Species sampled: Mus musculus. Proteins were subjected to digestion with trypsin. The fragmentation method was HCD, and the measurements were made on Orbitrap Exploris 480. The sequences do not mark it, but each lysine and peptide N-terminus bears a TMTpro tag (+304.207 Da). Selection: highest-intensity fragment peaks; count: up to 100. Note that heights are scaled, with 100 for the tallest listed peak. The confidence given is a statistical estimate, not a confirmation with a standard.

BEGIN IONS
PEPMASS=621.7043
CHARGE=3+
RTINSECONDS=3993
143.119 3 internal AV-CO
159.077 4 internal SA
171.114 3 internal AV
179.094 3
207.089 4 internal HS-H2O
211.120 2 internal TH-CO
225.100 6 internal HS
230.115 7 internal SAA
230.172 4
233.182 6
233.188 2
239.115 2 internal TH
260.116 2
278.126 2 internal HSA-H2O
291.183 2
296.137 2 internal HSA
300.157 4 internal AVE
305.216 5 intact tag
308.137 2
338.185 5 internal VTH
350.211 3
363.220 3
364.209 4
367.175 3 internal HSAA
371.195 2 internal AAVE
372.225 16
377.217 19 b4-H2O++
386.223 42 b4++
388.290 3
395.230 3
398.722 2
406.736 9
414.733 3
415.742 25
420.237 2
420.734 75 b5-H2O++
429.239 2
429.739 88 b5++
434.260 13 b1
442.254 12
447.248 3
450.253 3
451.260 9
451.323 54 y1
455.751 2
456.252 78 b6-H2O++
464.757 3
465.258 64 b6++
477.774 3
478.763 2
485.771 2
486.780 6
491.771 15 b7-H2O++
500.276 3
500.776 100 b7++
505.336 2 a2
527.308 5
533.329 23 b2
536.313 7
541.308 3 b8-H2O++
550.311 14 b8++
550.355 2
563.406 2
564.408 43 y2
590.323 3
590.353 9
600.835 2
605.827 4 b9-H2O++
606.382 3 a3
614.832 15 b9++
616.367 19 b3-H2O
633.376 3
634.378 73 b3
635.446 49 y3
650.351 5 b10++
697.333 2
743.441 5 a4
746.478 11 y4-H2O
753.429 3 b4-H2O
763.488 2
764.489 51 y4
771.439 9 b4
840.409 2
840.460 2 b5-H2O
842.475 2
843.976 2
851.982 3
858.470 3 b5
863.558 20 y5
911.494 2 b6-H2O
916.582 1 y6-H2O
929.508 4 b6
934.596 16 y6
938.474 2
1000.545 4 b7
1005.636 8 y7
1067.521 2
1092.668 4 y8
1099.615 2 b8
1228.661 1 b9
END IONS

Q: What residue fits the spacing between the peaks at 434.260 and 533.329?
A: A residue mass of 99.068, that of valine (V), matches the observed gap of 99.069.

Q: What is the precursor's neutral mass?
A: By the relation M = (m/z − 1.00728) × 3, M is 1862.091 Da.

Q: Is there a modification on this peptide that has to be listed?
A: No, nothing to report.

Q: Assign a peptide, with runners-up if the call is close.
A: EVTHSAAVEALK, firm

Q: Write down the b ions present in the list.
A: b1, b2, b3, b4, b5, b6, b7, b8, b9 and b10.

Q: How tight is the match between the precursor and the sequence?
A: The calculated m/z equals 621.6992; accordingly, the error equals +8.2 ppm.

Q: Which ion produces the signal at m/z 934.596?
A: The signal at m/z 934.596 corresponds to y6, namely the last 6 residues (AVEALK), charge 1+.

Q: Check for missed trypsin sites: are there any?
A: None.